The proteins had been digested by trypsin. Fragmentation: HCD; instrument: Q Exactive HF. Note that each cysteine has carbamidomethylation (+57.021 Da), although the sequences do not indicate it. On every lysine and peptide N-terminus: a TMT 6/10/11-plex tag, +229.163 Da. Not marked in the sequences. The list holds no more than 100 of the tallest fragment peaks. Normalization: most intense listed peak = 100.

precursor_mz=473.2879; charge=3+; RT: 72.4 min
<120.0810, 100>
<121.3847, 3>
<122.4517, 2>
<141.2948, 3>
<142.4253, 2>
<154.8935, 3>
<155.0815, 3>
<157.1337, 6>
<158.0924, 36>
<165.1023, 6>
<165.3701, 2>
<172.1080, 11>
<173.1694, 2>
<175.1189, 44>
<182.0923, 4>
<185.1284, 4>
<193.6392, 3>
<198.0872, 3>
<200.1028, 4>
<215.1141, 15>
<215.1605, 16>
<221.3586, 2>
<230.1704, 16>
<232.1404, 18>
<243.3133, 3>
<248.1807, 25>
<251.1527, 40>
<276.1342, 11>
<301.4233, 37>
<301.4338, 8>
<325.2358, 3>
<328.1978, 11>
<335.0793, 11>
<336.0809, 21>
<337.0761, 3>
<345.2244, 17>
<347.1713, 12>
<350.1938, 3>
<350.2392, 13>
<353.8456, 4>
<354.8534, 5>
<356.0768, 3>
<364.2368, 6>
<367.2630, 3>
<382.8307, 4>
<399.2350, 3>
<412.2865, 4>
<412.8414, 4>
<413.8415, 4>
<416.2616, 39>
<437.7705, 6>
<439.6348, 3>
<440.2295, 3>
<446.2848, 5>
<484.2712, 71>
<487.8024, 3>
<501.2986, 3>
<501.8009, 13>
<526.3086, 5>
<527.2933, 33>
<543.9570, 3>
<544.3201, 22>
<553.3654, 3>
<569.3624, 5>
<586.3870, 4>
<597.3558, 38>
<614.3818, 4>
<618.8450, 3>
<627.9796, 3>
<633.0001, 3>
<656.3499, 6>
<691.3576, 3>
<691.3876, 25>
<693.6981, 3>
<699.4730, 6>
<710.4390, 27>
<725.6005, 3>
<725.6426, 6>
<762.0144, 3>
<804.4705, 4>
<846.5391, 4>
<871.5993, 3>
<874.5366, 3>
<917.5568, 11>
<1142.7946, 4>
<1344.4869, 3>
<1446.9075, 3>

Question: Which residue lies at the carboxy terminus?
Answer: Arginine, symbol R.

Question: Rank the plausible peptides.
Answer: RDLLFQALGR, 99%

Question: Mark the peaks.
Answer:
120.0810: F immonium
157.1337: int(AL-CO)
158.0924: y(1)-NH3
172.1080: int(QA-CO)
175.1189: y(1)
185.1284: int(AL)
193.6392: b(1)^2+
200.1028: int(QA)
215.1141: y(2)-NH3
230.1704: whole tag
232.1404: y(2)
251.1527: b(2)^2+
276.1342: int(FQ)
328.1978: y(3)-NH3
345.2244: y(3)
347.1713: int(FQA)
364.2368: b(4)^2+
399.2350: y(4)-NH3
416.2616: y(4)
437.7705: b(5)^2+
484.2712: b(2)-NH3
501.2986: b(2)
501.8009: b(6)^2+
527.2933: y(5)-NH3
544.3201: y(5)
586.3870: a(3)
597.3558: b(3)-NH3
614.3818: b(3)
691.3876: y(6)
710.4390: b(4)-NH3
804.4705: y(7)
846.5391: a(5)
874.5366: b(5)
917.5568: y(8)

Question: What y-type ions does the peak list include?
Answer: y1, y2, y3, y4, y5, y6, y7 and y8.